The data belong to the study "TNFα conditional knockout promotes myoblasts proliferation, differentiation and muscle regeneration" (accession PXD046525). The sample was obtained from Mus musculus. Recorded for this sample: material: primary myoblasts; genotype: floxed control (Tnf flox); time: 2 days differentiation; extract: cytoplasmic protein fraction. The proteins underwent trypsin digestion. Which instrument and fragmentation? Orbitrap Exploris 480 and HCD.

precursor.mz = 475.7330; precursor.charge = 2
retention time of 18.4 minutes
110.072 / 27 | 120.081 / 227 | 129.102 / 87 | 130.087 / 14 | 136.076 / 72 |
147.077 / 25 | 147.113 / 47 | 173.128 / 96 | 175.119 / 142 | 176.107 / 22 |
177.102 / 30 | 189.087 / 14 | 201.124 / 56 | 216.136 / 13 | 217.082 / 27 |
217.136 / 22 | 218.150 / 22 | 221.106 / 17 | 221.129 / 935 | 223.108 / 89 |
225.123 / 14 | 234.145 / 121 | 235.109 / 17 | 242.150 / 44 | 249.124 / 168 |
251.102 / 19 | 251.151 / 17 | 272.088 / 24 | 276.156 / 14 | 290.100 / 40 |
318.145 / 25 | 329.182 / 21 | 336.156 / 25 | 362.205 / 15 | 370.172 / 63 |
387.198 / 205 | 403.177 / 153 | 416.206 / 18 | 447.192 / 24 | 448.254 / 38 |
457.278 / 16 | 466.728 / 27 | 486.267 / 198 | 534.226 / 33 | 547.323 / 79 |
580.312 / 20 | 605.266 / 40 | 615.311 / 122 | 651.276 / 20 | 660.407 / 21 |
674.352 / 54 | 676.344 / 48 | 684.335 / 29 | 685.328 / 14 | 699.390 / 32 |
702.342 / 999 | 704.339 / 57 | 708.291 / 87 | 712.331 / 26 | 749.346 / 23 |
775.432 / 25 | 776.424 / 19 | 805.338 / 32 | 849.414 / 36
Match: TFSEVPDR, probability 0.99
PTMs: none | Chemical formula: C41H63N11O15 | Monoisotopic mass: 949.4505 Da | Bonds covered: 6 of 7 | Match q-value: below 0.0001 | Observed mass: 949.451 Da | Order taken from the database: P6-D7
Peak assignments:
110.072 / 27 [n/a] | 120.081 / 227 [imm(F)] | 129.102 / 87 [n/a] | 130.087 / 14 [n/a] | 136.076 / 72 [n/a] |
147.077 / 25 [n/a] | 147.113 / 47 [n/a] | 173.128 / 96 [n/a] | 175.119 / 142 [y1] | 176.107 / 22 [n/a] |
177.102 / 30 [n/a] | 189.087 / 14 [int. SE-CO] | 201.124 / 56 [n/a] | 216.136 / 13 [n/a] | 217.082 / 27 [int. SE] |
217.136 / 22 [n/a] | 218.150 / 22 [n/a] | 221.106 / 17 [n/a] | 221.129 / 935 [a2] | 223.108 / 89 [n/a] |
225.123 / 14 [n/a] | 234.145 / 121 [n/a] | 235.109 / 17 [int. FS] | 242.150 / 44 [n/a] | 249.124 / 168 [b2] |
251.102 / 19 [n/a] | 251.151 / 17 [n/a] | 272.088 / 24 [n/a] | 276.156 / 14 [n/a] | 290.100 / 40 [n/a] |
318.145 / 25 [b3-H2O] | 329.182 / 21 [n/a] | 336.156 / 25 [b3] | 362.205 / 15 [n/a] | 370.172 / 63 [y3-NH3] |
387.198 / 205 [y3] | 403.177 / 153 [n/a] | 416.206 / 18 [y7-H2O++] | 447.192 / 24 [b4-H2O] | 448.254 / 38 [n/a] |
457.278 / 16 [n/a] | 466.728 / 27 [precursor-H2O++] | 486.267 / 198 [y4] | 534.226 / 33 [n/a] | 547.323 / 79 [n/a] |
580.312 / 20 [n/a] | 605.266 / 40 [n/a] | 615.311 / 122 [y5] | 651.276 / 20 [n/a] | 660.407 / 21 [n/a] |
674.352 / 54 [n/a] | 676.344 / 48 [n/a] | 684.335 / 29 [y6-H2O] | 685.328 / 14 [n/a] | 699.390 / 32 [n/a] |
702.342 / 999 [y6] | 704.339 / 57 [n/a] | 708.291 / 87 [n/a] | 712.331 / 26 [n/a] | 749.346 / 23 [n/a] |
775.432 / 25 [n/a] | 776.424 / 19 [n/a] | 805.338 / 32 [n/a] | 849.414 / 36 [y7]